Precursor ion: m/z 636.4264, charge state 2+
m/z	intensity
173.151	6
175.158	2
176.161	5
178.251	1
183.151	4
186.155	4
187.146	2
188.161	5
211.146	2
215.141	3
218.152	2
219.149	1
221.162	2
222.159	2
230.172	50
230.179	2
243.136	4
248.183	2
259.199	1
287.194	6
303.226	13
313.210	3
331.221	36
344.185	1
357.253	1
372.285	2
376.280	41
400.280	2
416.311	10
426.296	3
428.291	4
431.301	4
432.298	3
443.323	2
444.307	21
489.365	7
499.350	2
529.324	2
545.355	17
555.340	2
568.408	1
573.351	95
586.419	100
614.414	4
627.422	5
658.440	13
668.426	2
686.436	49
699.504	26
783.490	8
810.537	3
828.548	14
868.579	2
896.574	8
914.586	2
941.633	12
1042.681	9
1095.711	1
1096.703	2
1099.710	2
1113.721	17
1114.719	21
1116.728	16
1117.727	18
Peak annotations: y1 = 376.280, y2 = 489.365, y3 = 586.419, y4 = 699.504, y5 = 828.548, y6 = 941.633, b1 = 331.221, b2 = 444.307, b3 = 573.351, b4 = 686.436, b5 = 783.490, b6 = 896.574, y3-H2O = 568.408, y5-H2O = 810.537, b2-H2O = 426.296, b3-H2O = 555.340, b4-H2O = 668.426, a1 = 303.226, a2 = 416.311, a3 = 545.355, a4 = 658.440, a6 = 868.579, parent-H2O++ = 627.422, int LP-CO = 183.151, int LP = 211.146, int IE-CO = 215.141, int IE = 243.136, cleaved tag = 230.172
Top candidate: (+229.16)-TIELPIK(+229.16)
ID confidence: 0.99
Modifications: a TMT 6/10/11-plex tag on the N-terminus and a TMT 6/10/11-plex tag on K7
Precursor error: +9.1 ppm
Backbone bonds with an ion: 6 of 6
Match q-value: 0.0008

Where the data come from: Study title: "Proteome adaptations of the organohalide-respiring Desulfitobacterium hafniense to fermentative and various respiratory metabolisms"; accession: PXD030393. Sample: Desulfitobacterium hafniense DCB-2. Experimental condition: strain: DCB-2; material: cells; extract: OFF-Gel peptide fraction; fraction: 06. For digestion, trypsin was used. Precursors were fragmented using HCD; instrument: Orbitrap Fusion Lumos.